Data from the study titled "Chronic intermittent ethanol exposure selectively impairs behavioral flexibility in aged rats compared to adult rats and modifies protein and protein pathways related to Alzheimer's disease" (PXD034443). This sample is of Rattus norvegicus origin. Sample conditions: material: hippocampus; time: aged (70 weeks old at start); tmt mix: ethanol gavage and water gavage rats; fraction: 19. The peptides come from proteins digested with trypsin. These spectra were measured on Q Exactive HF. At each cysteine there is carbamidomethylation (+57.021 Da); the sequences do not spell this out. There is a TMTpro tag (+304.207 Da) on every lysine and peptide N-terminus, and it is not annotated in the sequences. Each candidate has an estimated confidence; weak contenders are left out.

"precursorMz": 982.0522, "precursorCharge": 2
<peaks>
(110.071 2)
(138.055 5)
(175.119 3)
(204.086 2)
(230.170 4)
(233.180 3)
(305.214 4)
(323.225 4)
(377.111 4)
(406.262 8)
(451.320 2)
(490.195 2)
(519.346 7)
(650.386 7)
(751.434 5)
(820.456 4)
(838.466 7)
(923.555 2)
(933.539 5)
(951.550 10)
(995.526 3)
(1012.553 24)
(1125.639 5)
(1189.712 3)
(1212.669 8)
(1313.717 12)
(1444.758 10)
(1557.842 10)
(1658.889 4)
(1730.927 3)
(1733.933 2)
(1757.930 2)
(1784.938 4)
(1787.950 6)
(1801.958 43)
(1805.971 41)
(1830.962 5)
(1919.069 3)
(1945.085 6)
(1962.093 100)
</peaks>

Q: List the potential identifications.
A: TLMTSLPSLVQQQGR [0.99]

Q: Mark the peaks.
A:
175.119: y1
305.214: whole tag
406.262: b1
519.346: b2
650.386: b3
751.434: b4
820.456: b5-H2O
838.466: b5
923.555: a6
933.539: b6-H2O
951.550: b6
995.526: y9-NH3
1012.553: y9
1125.639: y10
1212.669: y11
1313.717: y12
1444.758: y13
1557.842: y14

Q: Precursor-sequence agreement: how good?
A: The m/z should be 982.0519 in theory, so the error is +0.3 ppm.

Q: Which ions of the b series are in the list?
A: b1, b2, b3, b4, b5 and b6.